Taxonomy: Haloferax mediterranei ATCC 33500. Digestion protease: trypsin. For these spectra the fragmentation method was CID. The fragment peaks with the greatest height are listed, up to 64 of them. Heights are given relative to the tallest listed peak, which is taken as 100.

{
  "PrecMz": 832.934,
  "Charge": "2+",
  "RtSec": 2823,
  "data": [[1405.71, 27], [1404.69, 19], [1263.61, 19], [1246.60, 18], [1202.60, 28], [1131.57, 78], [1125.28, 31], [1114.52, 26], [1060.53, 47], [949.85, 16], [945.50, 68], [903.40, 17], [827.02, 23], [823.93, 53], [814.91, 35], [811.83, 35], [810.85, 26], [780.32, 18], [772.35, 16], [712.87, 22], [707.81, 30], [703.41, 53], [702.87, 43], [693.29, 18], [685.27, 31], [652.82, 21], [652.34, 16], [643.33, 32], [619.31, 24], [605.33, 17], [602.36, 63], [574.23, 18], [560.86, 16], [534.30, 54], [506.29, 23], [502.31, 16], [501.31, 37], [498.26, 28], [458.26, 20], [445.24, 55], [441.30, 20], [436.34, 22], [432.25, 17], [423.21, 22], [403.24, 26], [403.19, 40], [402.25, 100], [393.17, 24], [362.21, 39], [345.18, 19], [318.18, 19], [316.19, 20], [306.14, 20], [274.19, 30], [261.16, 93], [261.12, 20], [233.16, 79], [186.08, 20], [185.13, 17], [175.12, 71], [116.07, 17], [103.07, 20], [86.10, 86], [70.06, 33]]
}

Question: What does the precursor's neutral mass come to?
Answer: 1663.853 Da, found by subtracting 1.00728 from the m/z and multiplying the difference by 2.

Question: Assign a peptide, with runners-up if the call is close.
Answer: IFTTAADNQTTVQVR
Confidence: 0.99

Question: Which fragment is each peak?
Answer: 175.12 y(1), 274.19 y(2), 402.25 y(3), 501.31 y(4), 602.36 y(5), 703.41 y(6), 945.50 y(8), 1060.53 y(9), 1131.57 y(10), 1202.60 y(11), 652.34 y(12)++, 1404.69 y(13), 702.87 y(13)++, 261.16 b(2), 362.21 b(3), 534.30 b(5), 605.33 b(6), 1263.61 b(12), 643.33 y(12)-H2O++, 445.24 b(4)-H2O, 1246.60 b(12)-NH3, 233.16 a(2), 506.29 a(5), 823.93 parent-H2O++, 345.18 int. TTAA, 86.10 Imm-L/I

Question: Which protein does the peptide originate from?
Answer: Chaperone protein DnaK (dnaK, Q9HHB9), residues 399 to 413.